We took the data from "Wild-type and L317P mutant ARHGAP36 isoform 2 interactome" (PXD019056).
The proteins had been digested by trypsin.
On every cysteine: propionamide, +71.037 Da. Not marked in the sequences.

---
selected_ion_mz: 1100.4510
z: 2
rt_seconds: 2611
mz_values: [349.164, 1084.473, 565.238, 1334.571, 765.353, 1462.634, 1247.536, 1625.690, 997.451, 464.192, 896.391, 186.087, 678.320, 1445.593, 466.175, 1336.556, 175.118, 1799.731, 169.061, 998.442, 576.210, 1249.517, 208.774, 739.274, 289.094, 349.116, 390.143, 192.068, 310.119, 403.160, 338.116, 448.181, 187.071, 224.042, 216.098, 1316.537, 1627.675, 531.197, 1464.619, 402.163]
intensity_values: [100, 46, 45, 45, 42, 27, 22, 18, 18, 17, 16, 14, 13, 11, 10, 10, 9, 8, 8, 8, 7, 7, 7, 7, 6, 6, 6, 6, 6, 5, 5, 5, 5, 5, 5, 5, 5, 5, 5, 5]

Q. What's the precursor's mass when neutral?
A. The neutral mass is 2198.887 Da, from (m/z − 1.00728) × 2.

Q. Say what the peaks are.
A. y1 +R 175.118, y2 +C 349.164, y3 +D 464.192, y4 +T 565.238, y5 +I 678.320, y6 +S 765.353, y7 +M 896.391, y8 +T 997.451, y9 +S 1084.473, y10 +Y 1247.536, y11 +S 1334.571, y12 +Q 1462.634, y13 +Y 1625.690, y14 +C 1799.731, b2 +GQ 186.087, y12-NH3 1445.593, b2-NH3 169.061, internal TN 216.098, internal NC 289.094, internal CY-CO 310.119, internal CY 338.116, internal TNC 390.143, internal CYQ 466.175

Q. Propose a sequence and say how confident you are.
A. GQTNCYQSYSTMSITDCR
Match confidence: 0.90